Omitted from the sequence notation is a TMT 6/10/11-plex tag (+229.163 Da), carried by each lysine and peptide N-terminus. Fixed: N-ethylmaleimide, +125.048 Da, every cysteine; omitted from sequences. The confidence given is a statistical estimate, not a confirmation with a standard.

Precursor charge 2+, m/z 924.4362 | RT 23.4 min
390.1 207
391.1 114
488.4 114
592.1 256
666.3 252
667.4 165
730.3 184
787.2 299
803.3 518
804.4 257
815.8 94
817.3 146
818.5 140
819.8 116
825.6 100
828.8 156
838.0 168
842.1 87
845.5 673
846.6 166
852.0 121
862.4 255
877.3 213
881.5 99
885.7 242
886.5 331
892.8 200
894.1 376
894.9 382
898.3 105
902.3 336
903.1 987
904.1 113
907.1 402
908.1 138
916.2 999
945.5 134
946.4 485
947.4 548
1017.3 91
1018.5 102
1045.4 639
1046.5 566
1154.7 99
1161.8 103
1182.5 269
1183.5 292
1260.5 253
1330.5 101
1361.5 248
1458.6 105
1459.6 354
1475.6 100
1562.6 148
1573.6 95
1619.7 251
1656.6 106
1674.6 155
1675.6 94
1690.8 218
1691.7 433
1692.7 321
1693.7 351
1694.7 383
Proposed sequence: GSNTCEVHFENTR
Certainty: 99%
Alternatives: none found
Chemical formula: C74[13C]4H119N22[15N]O27S | Monoisotopic mass: 1846.8471 Da | Error: +5.8 ppm | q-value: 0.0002 | From protein: Complex I assembly factor ACAD9, mitochondrial (Acad9, Q8JZN5) | Stretches of unproven order: G1-C5, F9-E10, N11-R13
Annotated peaks:
390.1 207 y3+
391.1 114 ?
488.4 114 ?
592.1 256 ?
666.3 252 y5+
667.4 165 ?
730.3 184 ?
787.2 299 ?
803.3 518 y6+
804.4 257 y6+ 13C
815.8 94 ?
817.3 146 b5+
818.5 140 ?
819.8 116 ?
825.6 100 ?
828.8 156 ?
838.0 168 ?
842.1 87 ?
845.5 673 ?
846.6 166 ?
852.0 121 ?
862.4 255 ?
877.3 213 ?
881.5 99 ?
885.7 242 ?
886.5 331 ?
892.8 200 ?
894.1 376 ?
894.9 382 ?
898.3 105 ?
902.3 336 y7+
903.1 987 ?
904.1 113 ?
907.1 402 ?
908.1 138 ?
916.2 999 parent-NH3++
945.5 134 ?
946.4 485 b6+
947.4 548 ?
1017.3 91 ?
1018.5 102 ?
1045.4 639 b7+
1046.5 566 ?
1154.7 99 ?
1161.8 103 ?
1182.5 269 b8+
1183.5 292 ?
1260.5 253 ?
1330.5 101 ?
1361.5 248 ?
1458.6 105 b10+
1459.6 354 ?
1475.6 100 ?
1562.6 148 ?
1573.6 95 ?
1619.7 251 ?
1656.6 106 b12-NH3+
1674.6 155 ?
1675.6 94 ?
1690.8 218 ?
1691.7 433 ?
1692.7 321 ?
1693.7 351 ?
1694.7 383 ?

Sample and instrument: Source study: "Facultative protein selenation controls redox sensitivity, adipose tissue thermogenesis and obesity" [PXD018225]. Sample source (organism): Mus musculus. Proteins were cut into peptides with trypsin. Acquired on LTQ Orbitrap Velos with CID. MS2 resolution: low (0.5 m/z tolerance).